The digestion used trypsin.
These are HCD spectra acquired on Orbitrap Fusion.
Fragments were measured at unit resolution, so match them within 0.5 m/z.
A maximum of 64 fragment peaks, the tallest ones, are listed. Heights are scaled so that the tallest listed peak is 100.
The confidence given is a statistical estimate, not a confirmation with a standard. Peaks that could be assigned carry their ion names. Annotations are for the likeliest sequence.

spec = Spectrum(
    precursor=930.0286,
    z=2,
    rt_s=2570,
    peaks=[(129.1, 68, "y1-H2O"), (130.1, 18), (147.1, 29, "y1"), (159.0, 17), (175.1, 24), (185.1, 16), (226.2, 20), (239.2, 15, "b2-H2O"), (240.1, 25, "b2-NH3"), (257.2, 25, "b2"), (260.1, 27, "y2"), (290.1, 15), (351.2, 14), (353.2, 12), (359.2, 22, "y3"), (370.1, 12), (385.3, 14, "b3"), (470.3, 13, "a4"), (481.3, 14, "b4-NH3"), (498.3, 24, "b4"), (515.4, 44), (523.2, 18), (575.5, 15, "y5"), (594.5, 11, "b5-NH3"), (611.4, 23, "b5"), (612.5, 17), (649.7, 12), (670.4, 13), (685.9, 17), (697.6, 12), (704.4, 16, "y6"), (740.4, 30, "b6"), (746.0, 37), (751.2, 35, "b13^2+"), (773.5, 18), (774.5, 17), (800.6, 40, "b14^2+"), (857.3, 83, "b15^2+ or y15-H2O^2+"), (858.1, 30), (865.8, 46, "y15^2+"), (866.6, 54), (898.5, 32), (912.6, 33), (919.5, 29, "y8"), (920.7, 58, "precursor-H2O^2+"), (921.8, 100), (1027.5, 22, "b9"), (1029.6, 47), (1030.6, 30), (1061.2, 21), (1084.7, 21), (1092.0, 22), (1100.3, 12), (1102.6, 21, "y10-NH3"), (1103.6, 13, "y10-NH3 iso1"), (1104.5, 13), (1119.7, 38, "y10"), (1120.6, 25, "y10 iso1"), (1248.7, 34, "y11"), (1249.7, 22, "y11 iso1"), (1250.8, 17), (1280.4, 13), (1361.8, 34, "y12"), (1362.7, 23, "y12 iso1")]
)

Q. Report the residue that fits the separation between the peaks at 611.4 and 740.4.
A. The match is glutamate (E): gap 129.0, residue mass 129.0.

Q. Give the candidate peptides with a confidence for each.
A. KQQLLESLSKETDVLK, secure, 99%

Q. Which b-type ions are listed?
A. b2, b3, b4, b5, b6, b9, b13 and b14.

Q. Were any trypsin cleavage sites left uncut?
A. 2 altogether: after K1 and K10.

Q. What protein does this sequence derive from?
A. Centrosomal protein of 55 kDa (Cep55, Q8BT07), residues 114 to 129.